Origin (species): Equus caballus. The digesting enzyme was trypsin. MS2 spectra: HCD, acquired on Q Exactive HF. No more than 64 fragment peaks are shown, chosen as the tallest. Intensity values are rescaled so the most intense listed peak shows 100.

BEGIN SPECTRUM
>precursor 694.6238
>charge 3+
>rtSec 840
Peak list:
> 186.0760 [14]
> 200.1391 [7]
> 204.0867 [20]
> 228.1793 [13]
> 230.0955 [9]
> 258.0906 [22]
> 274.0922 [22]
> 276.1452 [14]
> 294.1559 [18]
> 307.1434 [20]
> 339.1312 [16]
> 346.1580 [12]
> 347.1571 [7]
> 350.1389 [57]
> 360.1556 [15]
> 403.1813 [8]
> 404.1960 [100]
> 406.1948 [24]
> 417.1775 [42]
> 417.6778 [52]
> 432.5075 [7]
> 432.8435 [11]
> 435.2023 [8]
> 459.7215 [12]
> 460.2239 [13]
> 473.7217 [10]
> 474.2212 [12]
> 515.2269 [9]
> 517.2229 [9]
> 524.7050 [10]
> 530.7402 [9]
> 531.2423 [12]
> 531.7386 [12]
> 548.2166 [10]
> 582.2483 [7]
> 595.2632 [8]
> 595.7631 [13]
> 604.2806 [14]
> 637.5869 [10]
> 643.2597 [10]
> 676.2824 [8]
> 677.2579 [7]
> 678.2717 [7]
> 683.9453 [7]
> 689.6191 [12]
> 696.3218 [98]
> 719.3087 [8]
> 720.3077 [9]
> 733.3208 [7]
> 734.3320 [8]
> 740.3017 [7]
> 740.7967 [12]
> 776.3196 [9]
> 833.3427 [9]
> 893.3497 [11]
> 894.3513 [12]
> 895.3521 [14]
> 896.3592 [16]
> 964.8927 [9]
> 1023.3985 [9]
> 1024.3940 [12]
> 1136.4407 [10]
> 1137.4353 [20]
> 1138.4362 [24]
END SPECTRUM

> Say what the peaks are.
404.1960 (y(3)) | 417.1775 (b(7)++) | 307.1434 (y(2)) | 294.1559 (b(3)) | 360.1556 (b(6)++) | 604.2806 (y(5)) | 276.1452 (b(3)-H2O) | 894.3513 (y(7) M+1) | 893.3497 (y(7)) | 1136.4407 (y(9)) | 473.7217 (b(8)++) | 833.3427 (b(7)) | 515.2269 (y(4)-H2O) | 530.7402 (b(9)++) | 719.3087 (b(6)) | 595.2632 (b(10)++) | 733.3208 (y(6)) | 582.2483 (b(5))

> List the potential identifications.
1. GVHC(cam)QHNINEC(cam)EAEPC(cam)K | 99%